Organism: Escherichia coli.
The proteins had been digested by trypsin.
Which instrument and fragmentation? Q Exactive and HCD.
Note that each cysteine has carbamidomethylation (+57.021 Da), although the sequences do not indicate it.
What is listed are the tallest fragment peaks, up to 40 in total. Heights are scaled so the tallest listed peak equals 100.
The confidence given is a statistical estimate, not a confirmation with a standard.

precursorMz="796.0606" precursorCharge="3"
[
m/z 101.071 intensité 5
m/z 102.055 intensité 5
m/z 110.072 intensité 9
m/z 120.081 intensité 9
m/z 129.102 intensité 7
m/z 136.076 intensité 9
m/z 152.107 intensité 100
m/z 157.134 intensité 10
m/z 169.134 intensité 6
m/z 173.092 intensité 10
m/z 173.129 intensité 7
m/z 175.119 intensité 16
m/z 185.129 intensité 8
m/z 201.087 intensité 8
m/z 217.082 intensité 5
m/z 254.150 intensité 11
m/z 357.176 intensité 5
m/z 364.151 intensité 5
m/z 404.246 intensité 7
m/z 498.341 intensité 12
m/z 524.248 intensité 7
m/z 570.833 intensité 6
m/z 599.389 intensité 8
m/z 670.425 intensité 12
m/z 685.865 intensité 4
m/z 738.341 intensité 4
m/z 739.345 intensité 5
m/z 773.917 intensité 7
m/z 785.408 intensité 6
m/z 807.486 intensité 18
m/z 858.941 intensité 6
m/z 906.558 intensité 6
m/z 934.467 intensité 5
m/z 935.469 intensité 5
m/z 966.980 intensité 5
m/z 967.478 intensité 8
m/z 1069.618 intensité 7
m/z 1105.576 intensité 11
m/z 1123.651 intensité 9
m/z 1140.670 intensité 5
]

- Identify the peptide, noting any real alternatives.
  AEGK(+68.03)SEFAENDAYVHATPLIR
Reliability: 99%

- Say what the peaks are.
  {"y1": 175.119, "y4": 498.341, "y5": 599.389, "y6": 670.425, "y7": 807.486, "y7++": 404.246, "y8": 906.558, "y9": 1069.618, "y10++": 570.833, "y14++": 785.408, "y15++": 858.941, "y17++": 966.980, "b2": 201.087, "a2": 173.092, "internal SE": 217.082, "internal GK(+68.03)": 254.150, "internal SEF": 364.151, "Imm-E": 102.055, "Imm-H": 110.072, "Imm-F": 120.081, "Imm-Y": 136.076, "y17++ 13C": 967.478}

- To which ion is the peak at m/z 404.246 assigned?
  m/z 404.246, ion y7++, the last 7 residues (HATPLIR), charge 2+.

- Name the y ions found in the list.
  y1, y4, y5, y6, y7, y8, y9, y10, y14, y15 and y17.

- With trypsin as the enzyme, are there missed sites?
  It has none.